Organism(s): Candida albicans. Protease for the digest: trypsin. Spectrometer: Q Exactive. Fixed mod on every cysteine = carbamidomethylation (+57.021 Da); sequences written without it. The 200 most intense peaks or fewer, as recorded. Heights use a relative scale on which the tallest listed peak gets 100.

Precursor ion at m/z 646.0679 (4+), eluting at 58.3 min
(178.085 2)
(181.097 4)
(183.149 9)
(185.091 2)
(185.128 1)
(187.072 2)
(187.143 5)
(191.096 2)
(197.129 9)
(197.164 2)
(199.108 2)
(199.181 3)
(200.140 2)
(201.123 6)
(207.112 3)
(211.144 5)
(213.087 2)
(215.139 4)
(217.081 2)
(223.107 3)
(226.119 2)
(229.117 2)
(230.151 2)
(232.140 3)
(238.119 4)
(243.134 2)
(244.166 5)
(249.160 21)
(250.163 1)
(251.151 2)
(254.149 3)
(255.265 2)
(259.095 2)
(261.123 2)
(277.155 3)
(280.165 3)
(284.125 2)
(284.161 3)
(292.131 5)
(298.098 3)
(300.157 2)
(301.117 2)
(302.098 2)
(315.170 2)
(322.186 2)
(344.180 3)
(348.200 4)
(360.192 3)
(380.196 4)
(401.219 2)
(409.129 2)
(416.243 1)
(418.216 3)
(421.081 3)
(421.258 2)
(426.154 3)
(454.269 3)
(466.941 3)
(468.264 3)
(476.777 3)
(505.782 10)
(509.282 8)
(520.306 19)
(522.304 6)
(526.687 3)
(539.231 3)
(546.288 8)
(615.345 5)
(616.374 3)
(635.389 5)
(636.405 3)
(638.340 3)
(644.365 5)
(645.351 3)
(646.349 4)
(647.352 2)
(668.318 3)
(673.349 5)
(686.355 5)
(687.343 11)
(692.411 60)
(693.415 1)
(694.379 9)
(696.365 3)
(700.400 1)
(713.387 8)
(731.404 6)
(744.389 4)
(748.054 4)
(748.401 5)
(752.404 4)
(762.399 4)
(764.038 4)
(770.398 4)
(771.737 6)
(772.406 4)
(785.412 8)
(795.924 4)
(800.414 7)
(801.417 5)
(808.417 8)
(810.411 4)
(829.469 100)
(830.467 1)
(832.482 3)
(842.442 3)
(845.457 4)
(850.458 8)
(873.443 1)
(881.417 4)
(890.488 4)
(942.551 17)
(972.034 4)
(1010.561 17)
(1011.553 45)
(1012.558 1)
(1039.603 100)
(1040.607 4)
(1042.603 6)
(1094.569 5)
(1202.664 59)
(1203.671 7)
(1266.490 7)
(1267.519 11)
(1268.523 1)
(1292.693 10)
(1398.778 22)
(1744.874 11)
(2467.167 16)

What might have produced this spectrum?
IYQCHFCSSPVYPLHGITFVR
Confidence in the match: 0.99

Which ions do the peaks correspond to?
421.258 is y_3, 522.304 is y_4, 635.389 is y_5, 692.411 is y_6, 829.469 is y_7, 942.551 is y_8, 1039.603 is y_9, 520.306 is y_9++, 1202.664 is y_10, 1398.778 is y_12, 466.941 is y_12+++, 277.155 is b_2, 249.160 is a_2, 183.149 is int. PL-CO, 185.091 is int. SP, 187.143 is int. IT-CO, 197.129 is int. PV, 211.144 is int. PL, 215.139 is int. IT, 251.151 is int. LH, 261.123 is int. YP, 284.161 is int. SPV, 292.131 is int. YQ, 298.098 is int. CH, 360.192 is int. PVY, 426.154 is int. QCH, 250.163 is a_2 13C, 693.415 is y_6 13C, 830.467 is y_7 13C, 1040.607 is y_9 13C, 1203.671 is y_10 13C

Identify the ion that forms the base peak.
m/z 1039.603 is assigned as y_9, that is, the last 9 residues (PLHGITFVR), charge 1+.

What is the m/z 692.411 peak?
The peak at m/z 692.411 belongs to y_6, i.e. the last 6 residues (GITFVR), charge 1+.

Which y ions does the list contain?
y3, y4, y5, y6, y7, y8, y9, y10 and y12.